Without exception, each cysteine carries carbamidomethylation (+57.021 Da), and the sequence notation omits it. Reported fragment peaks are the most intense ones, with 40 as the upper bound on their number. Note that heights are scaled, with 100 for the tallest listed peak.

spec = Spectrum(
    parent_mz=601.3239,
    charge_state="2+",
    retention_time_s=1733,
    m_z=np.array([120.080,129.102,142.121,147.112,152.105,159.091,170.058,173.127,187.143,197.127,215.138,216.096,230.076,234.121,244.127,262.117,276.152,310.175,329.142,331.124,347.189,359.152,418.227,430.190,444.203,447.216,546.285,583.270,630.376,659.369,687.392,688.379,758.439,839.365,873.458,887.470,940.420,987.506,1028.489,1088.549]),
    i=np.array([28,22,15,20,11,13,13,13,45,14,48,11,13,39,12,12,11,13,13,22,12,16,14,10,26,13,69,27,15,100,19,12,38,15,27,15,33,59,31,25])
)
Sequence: LTNDVLGAAAEK, confident, 99%
Formula: C51H88N14O19 | Theoretical neutral mass: 1200.6350 Da | Matched intensity: 62% | Backbone bonds with an ion: 10 of 11 | Protein: Gamma-tubulin interacting protein 2 (gip-2, G5EF84) | Neutral mass: 1200.633 Da | Order taken from the database: G7-A8
Identified fragments:
129.10 y1-H2O
147.11 y1
187.14 a2
197.13 b2-H2O
215.14 b2
216.10 TN internal
230.08 ND internal
276.15 y2
329.14 NDV internal
331.12 TND internal
347.19 y3
418.23 y4
430.19 TNDV internal
444.20 b4
546.29 y6
659.37 y7
758.44 y8
873.46 y9
987.51 y10
1088.55 y11

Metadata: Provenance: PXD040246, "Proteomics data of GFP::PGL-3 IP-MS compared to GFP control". The sample comes from Caenorhabditis elegans. Sample conditions: material: embryos; treatment: heat stress (26 °C); extract: GFP-Trap immunoprecipitation. The sample was digested using trypsin. MS/MS on Orbitrap Exploris 480, fragmentation by HCD.